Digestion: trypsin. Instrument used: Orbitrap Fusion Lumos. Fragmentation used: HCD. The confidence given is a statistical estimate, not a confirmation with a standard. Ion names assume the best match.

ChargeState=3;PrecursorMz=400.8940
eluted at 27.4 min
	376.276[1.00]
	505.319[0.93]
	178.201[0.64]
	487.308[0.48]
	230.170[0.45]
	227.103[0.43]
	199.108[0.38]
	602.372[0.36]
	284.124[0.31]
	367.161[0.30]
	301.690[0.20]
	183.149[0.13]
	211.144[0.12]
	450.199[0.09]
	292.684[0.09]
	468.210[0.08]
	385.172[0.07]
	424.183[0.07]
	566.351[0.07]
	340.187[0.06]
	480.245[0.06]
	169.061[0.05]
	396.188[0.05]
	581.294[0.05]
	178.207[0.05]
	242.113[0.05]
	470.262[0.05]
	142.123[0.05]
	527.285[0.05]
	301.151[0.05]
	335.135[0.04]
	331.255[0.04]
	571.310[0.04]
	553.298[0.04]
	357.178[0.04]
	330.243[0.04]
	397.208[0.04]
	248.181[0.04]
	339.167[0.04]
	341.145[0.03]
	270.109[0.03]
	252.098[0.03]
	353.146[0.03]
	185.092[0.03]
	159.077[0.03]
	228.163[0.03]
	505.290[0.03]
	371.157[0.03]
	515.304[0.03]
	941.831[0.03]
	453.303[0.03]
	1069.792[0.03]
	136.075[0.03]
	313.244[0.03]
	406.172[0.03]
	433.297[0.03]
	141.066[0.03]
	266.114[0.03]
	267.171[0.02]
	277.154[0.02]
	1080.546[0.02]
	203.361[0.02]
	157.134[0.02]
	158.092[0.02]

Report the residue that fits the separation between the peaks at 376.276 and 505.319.
The match is glutamate (E): gap 129.043, residue mass 129.043.

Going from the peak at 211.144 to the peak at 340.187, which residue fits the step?
They sit 129.043 apart, and that matches glutamate (E) (residue mass 129.043).

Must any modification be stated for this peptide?
Yes: a TMT 6/10/11-plex tag on K9.

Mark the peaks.
376.276 is y1; 505.319 is y2; 602.372 is y3; 301.690 is y3²⁺; 211.144 is b2; 340.187 is b3; 397.208 is b4; 487.308 is y2-H2O; 292.684 is y3-H2O²⁺; 480.245 is b5-H2O; 581.294 is b6-H2O; 183.149 is a2; 141.066 is internal GT-H2O; 159.077 is internal GT; 199.108 is internal TP; 227.103 is internal PE; 266.114 is internal PEG-H2O; 284.124 is internal PEG; 357.178 is internal GTTP; 385.172 is internal PEGT; 230.170 is cleaved tag

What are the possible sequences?
LPEGTTPEK[+229.1629] - near certain

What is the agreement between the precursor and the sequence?
Calc. m/z 400.8940, error +0.1 ppm.

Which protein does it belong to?
Serotransferrin (Tf, Q921I1), residues 659 to 667.